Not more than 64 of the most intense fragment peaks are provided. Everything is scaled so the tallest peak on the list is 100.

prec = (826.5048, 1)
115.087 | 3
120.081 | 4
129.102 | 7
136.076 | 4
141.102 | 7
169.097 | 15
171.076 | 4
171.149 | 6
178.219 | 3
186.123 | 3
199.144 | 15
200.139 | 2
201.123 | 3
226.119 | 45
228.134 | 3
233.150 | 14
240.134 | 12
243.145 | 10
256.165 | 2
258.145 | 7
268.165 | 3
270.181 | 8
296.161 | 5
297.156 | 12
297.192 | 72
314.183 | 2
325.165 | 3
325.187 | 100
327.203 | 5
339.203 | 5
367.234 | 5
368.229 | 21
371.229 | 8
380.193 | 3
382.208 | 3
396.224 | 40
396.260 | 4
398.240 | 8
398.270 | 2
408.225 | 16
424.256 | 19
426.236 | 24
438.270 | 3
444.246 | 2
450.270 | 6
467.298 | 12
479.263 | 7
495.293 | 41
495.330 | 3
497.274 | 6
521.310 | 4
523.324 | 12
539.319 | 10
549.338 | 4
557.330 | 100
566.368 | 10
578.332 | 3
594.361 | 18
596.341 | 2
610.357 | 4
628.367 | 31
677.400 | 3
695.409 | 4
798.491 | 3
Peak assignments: y2+ +TL (233.150); y6+ (557.330); y7+ +A (628.367); b2+ +VV (199.144); b3+ +A (270.181); b4+ +P (367.234); b5+ +A (438.270); b6+ +G (495.293); b7+ +V (594.361); b8+ +T (695.409); y4-H2O+ (371.229); y6-H2O+ (539.319); y7-H2O+ (610.357); b8-H2O+ (677.400); a2+ (171.149); a6+ (467.298); a7+ (566.368); internal-PAG (226.119); internal-AGV (228.134); internal-APA (240.134); internal-GVT (258.145); internal-VAP (268.165); internal-APAG (297.156); internal-PAGV (325.187); internal-VAPA (339.203); internal-PAGVT (426.236)
Best hit: VVAPAGVTL - 99%
Chemical formula: C38H67N9O11
Monoisotopic mass: 825.4960 Da
Precursor mass error: +1.8 ppm
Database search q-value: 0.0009
Protein: Inosine-5'-monophosphate dehydrogenase 1 (IMPDH1, P20839)
Position in protein: 186-194
Precursor neutral mass: 825.498 Da
Residues whose order the peaks leave open: none

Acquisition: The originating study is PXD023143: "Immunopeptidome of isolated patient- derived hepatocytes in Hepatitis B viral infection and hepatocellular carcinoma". Sample source (organism): Homo sapiens. Conditions of this sample: extract: HLA-I bound peptides (immunoprecipitation). These are peptides measured without any protease digest. Instrument used: Orbitrap Fusion Lumos. Fragmentation used: HCD.